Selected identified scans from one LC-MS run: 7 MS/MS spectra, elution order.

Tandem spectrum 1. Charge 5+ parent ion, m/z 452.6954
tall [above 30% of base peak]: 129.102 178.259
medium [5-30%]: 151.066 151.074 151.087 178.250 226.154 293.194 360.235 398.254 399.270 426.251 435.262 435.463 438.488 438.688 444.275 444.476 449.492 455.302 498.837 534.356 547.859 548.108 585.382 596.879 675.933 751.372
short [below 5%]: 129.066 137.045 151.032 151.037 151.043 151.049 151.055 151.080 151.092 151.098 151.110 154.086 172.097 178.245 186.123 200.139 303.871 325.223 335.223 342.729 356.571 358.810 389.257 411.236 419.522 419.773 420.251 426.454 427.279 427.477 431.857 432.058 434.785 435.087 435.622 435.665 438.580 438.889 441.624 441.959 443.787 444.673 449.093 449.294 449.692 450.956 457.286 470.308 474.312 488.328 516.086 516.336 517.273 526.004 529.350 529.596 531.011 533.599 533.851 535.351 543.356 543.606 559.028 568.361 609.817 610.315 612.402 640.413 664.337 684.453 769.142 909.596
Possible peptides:
1. AGGKKVKKAAKPSVPKVPKGRK 99%
Assignments: y3 (360.24); y4 (488.33); y5 (585.38); y5^2 (293.19); y6 (684.45); y6^2 (342.73); y8 (909.60); y8^2 (455.30); y8^3 (303.87); y11^2 (596.88); y11^3 (398.25); y15^3 (531.01); y21^5 (438.49); b2 (129.07); b7^2 (335.22); b8^2 (399.27); b9^2 (434.79); b10^2 (470.31); b11^2 (534.36); b11^3 (356.57); b14^2 (675.93); b14^3 (450.96); b16^3 (526.00); b17^3 (559.03); y1-H2O (129.10); parent-H2O^5 (449.09); parent-NH3^5 (449.29); internal-VPK (325.22); y21^5 M+1 (438.69); y21^5 M+2 (438.89); parent-NH3^5 M+1 (449.49); parent-NH3^5 M+2 (449.69)

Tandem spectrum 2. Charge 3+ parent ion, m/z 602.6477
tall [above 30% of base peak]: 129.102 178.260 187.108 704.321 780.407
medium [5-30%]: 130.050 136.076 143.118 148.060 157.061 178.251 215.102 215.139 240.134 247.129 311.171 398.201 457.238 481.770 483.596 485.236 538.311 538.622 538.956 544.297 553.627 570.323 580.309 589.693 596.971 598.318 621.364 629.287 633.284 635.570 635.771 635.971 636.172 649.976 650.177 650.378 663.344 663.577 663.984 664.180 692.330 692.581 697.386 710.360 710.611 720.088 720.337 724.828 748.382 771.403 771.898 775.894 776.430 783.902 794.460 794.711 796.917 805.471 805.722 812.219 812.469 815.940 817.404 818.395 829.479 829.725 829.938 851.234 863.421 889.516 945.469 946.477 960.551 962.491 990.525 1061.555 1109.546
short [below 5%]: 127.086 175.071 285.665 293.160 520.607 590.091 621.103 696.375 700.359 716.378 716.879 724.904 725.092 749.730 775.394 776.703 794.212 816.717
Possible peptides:
1. [Gln->pyro-Glu]-QKASSIVYKKEGEQVE 99%
Assignments: y1 (148.06); y2 (247.13); y7 (818.40); y8 (946.48); y9 (1109.55); y13^2 (748.38); y14^2 (783.90); b2 (240.13); b3 (311.17); b4 (398.20); b5 (485.24); b6 (598.32); b7 (697.39); b13^2 (716.38); b14^2 (780.41); b15^2 (829.94); y1-H2O (130.05); y14-NH3^2 (775.39); b3-H2O (293.16); b6-H2O (580.31); b14-H2O^2 (771.40); b14-NH3^2 (771.90); a6 (570.32); parent-NH3^3 (596.97); immonium Y (136.08); b13^2 M+1 (716.88); y14-NH3^2 M+1 (775.89)
Likely interfering peptide: DVGGKKEYLIAGKAEGDG [z=3] - b2 (215.10); b5 (457.24); y7 (633.28); y8 (704.32); y9 (817.40); b9 (990.53)

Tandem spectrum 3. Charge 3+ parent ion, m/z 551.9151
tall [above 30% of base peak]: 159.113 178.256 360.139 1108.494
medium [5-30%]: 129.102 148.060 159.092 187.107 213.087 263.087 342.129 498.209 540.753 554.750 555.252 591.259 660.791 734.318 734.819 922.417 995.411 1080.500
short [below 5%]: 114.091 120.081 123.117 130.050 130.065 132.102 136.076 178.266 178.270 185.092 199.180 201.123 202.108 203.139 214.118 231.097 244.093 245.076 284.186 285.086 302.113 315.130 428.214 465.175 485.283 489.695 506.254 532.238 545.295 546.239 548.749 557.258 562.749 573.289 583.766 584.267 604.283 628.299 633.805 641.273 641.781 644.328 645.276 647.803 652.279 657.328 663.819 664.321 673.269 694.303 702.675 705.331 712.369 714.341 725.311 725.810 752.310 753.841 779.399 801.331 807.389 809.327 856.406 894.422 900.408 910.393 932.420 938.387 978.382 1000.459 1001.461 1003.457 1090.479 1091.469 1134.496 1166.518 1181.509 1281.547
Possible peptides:
1. SVWDYAHQHGIPDE 99%
Assignments: y1 (148.06); y2 (263.09); y3 (360.14); y8 (932.42); y9 (1003.46); y10 (1166.52); y10^2 (583.77); y11 (1281.55); y11^2 (641.27); y12^2 (734.32); b2 (187.11); b9^2 (562.75); b10 (1181.51); b10^2 (591.26); b11^2 (647.80); b13^2 (753.84); y1-H2O (130.05); y2-H2O (245.08); y3-H2O (342.13); y12-H2O^2 (725.31); y12-NH3^2 (725.81); a2 (159.11); parent-NH3^3 (546.24); internal-PD-CO (185.09); internal-PD (213.09); internal-WD (302.11); internal-WDY (465.18); immonium Y (136.08); immonium W (159.09); y10^2 M+1 (584.27); y12^2 M+1 (734.82)

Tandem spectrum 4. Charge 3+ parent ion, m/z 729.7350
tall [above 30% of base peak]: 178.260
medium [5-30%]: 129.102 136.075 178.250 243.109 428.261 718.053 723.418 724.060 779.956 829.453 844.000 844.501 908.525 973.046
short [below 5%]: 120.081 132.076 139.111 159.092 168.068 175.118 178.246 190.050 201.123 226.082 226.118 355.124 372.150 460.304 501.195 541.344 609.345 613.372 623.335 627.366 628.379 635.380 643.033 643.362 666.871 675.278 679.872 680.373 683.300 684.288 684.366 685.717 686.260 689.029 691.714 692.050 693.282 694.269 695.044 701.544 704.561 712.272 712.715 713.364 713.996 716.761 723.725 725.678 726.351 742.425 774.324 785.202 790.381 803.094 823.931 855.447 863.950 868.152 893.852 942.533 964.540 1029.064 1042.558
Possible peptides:
1. NQEEKILRYALSNSIGPVR 99%
Assignments: y1 (175.12); y4 (428.26); y5 (541.34); y6 (628.38); y7 (742.43); y8 (829.45); y9 (942.53); y12^2 (666.87); y13^2 (723.42); y14^2 (779.96); y15^2 (844.00); y16^2 (908.53); y17^2 (973.05); y18^3 (691.71); b2 (243.11); b3 (372.15); b4 (501.20); b7 (855.45); b10^2 (623.34); b11^2 (679.87); b14^2 (823.93); y17-NH3^2 (964.54); b2-NH3 (226.08); b3-NH3 (355.12); parent-H2O^3 (723.73); parent-NH3^3 (724.06); immonium Y (136.08); y18^3 M+1 (692.05); y15^2 M+1 (844.50)

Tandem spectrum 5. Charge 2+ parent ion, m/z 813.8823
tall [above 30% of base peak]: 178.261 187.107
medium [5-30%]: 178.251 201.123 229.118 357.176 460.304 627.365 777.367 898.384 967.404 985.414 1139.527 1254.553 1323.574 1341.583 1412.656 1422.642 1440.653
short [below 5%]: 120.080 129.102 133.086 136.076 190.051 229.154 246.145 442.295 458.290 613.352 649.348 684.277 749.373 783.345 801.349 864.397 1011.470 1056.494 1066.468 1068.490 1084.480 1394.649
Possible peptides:
1. DLQPWHSFGADSVPA 99%
Assignments: y2 (187.11); b2 (229.12); b3 (357.18); b6 (777.37); b7 (864.40); b8 (1011.47); b9 (1068.49); b10 (1139.53); b11 (1254.55); b12 (1341.58); b13 (1440.65); b12-H2O (1323.57); b13-H2O (1422.64); a2 (201.12); a6 (749.37); a13 (1412.66); immonium F (120.08)

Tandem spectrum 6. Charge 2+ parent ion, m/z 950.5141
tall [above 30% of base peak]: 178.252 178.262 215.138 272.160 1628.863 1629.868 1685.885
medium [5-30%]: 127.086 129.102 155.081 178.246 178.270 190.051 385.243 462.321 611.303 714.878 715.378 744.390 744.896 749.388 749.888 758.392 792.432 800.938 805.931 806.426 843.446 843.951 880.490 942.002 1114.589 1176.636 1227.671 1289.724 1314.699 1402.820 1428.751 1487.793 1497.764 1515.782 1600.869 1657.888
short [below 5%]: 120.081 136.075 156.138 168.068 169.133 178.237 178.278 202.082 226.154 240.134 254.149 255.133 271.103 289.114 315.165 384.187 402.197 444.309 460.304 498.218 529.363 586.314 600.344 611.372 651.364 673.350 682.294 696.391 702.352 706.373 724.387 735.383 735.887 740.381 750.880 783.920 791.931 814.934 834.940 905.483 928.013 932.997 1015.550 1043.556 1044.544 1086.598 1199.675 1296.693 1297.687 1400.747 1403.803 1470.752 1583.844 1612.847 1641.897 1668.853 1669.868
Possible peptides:
1. [Gln->pyro-Glu]-QEEKILRYALSNSIGPV 99%
Assignments: y2 (215.14); y3 (272.16); y4 (385.24); y6 (586.31); y7 (673.35); y11 (1176.64); y12 (1289.72); b4 (498.22); b5 (611.30); b6 (724.39); b7 (880.49); b8 (1043.56); b9 (1114.59); b10 (1227.67); b11 (1314.70); b12 (1428.75); b12^2 (714.88); b13 (1515.78); b13^2 (758.39); b14 (1628.86); b14^2 (814.93); b15 (1685.89); b15^2 (843.45); y3-H2O (254.15); b6-H2O (706.37); b11-H2O (1296.69); b11-NH3 (1297.69); b13-H2O (1497.76); b13-H2O^2 (749.39); b13-NH3^2 (749.89); b14-H2O^2 (805.93); b14-NH3^2 (806.43); b15-NH3 (1668.85); b15-NH3^2 (834.94); a6 (696.39); a8 (1015.55); a9 (1086.60); a10 (1199.68); a12 (1400.75); a13 (1487.79); a14 (1600.87); a15 (1657.89); parent-NH3^2 (942.00); internal-GP-CO (127.09); internal-GP (155.08); internal-SN (202.08); internal-SNS-H2O (271.10); internal-SNS (289.11); internal-LSN (315.17); internal-LSNS (402.20); immonium Y (136.08); b12^2 M+1 (715.38); b15^2 M+1 (843.95); b14 M+1 (1629.87)

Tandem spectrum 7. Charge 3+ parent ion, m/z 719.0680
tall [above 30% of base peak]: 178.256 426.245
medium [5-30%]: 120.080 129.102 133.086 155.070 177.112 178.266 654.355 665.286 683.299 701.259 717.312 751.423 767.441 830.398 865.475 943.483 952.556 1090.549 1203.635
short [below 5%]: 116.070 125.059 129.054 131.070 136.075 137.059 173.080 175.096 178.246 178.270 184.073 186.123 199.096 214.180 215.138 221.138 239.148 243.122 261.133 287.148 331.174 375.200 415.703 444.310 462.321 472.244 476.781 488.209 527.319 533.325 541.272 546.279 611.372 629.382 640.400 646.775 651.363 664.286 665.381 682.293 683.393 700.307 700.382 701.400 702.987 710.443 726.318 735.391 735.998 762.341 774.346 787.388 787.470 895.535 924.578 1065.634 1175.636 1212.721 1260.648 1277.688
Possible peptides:
1. RDTDTGALLFIGKILDPRGP 99%
Assignments: y1 (116.07); y4 (426.25); y5 (541.27); y6 (654.36); y7 (767.44); y8 (895.54); y9 (952.56); y9^2 (476.78); y10 (1065.63); y10^2 (533.33); b4 (488.21); b7 (717.31); b8 (830.40); b8^2 (415.70); b9 (943.48); b9^2 (472.24); b10 (1090.55); b11 (1203.64); b12 (1260.65); b14^2 (751.42); b16^2 (865.48); a11 (1175.64); internal-GK (186.12); immonium F (120.08)

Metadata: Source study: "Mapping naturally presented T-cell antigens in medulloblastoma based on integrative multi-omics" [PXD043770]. The sample analysed here came from Homo sapiens. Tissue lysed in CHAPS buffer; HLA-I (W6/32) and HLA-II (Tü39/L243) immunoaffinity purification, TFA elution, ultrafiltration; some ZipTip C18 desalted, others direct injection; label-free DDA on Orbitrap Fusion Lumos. Experimental condition: material: brain tumor tissue; clinical group: medulloblastoma; extract: HLA class II immunoprecipitation (Tü39 and L243). Enzyme field: none; sample not digested. Tandem mass spectra were obtained on Orbitrap Fusion Lumos by means of HCD fragmentation.